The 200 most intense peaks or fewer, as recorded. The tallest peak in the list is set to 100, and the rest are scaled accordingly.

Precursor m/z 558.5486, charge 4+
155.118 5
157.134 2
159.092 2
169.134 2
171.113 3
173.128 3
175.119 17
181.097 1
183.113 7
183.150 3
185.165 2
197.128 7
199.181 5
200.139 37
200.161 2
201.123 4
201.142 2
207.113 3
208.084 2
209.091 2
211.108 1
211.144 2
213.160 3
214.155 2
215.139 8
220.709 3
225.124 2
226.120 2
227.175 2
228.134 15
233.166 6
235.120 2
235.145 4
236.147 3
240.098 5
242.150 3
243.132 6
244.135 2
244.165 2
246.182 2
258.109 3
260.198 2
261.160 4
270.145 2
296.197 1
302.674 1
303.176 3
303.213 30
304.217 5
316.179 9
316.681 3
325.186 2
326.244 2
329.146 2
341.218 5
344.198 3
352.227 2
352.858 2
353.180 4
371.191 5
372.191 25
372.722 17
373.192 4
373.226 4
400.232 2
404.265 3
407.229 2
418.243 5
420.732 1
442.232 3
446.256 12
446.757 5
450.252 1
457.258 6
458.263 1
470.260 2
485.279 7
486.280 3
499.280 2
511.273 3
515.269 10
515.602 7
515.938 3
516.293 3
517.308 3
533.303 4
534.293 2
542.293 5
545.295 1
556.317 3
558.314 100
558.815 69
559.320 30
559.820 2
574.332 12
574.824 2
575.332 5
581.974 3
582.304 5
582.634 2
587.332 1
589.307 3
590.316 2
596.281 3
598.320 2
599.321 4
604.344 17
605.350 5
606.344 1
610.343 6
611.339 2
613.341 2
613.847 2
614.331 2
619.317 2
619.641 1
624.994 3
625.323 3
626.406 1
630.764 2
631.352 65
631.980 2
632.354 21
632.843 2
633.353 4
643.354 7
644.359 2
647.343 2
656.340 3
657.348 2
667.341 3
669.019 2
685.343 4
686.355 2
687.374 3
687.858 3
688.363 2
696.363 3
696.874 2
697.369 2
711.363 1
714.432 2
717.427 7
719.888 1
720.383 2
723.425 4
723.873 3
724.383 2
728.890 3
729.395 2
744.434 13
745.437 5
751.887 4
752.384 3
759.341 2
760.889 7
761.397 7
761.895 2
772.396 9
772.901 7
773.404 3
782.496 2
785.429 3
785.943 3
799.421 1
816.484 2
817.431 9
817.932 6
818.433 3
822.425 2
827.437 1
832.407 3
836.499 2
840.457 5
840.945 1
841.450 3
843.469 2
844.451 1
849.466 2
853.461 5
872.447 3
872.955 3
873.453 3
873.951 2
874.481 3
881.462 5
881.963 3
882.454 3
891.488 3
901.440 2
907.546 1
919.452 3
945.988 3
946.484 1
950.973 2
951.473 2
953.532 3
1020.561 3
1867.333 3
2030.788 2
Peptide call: NLIEQLEQDKGM(+15.99)VIAETKR (confidence 99%)
Mods: oxidation on M12
Precursor mass error: +1.1 ppm
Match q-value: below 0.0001
Protein's organism: Homo sapiens
Neutral mass: 2230.165 Da
Residues whose order the peaks leave open: N1-L2, Q8-D9, G11-M12
Matched peaks: 200.139 a2, 303.213 y2, 175.119 y1, 604.344 y5, 228.134 b2, 817.431 y14²⁺, 760.889 y13²⁺, 717.427 y6, 761.397 y13²⁺ M+1, 817.932 y14²⁺ M+1, 304.217 y2 M+1, 371.191 internal IEQ, 840.457 b7, 881.462 y15²⁺, 341.218 b3, 605.350 y5 M+1, 533.303 y4, 751.887 y13-H2O²⁺, 353.180 internal IEQ-H2O, 873.453 y15-H2O²⁺ M+2, 728.890 y13-CH4SO²⁺, 785.429 y14-CH4SO²⁺, 872.447 y15-H2O²⁺, 687.858 y12-NH3²⁺, 696.363 y12²⁺, 818.433 y14²⁺ M+2, 752.384 y13-H2O²⁺ M+1, 404.265 y3, 687.374 y12-H2O²⁺, 945.988 y16²⁺, 872.955 y15-H2O²⁺ M+1, 1020.561 y9, 881.963 y15²⁺ M+1, 574.824 y10²⁺, 201.142 a2 M+1, 822.425 b7-H2O, 849.466 y15-CH4SO²⁺, 951.473 b8-NH3, 400.232 y7-NH3²⁺, 761.895 y13²⁺ M+2, 598.320 b5, 729.395 y13-CH4SO²⁺ M+1, 816.484 y7, 688.363 y12-NH3²⁺ M+1, 686.355 b18³⁺, 873.951 y15-H2O²⁺ M+3, 470.260 b4, 211.108 b2-NH3, 840.945 b15-H2O²⁺, 302.674 y5²⁺, 545.295 y14³⁺, 946.484 y16²⁺ M+1
Another precursor seems to contribute: NKGQDLLALIVAQHR (3+, m/z 559.33): 511.273 y4, 610.343 y5, 656.340 b6, 723.425 y6, 907.546 y8

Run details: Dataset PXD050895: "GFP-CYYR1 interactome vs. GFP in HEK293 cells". This sample is of Homo sapiens origin. Proteolysis was carried out with trypsin. Instrument = Q Exactive HF-X; fragmentation = HCD.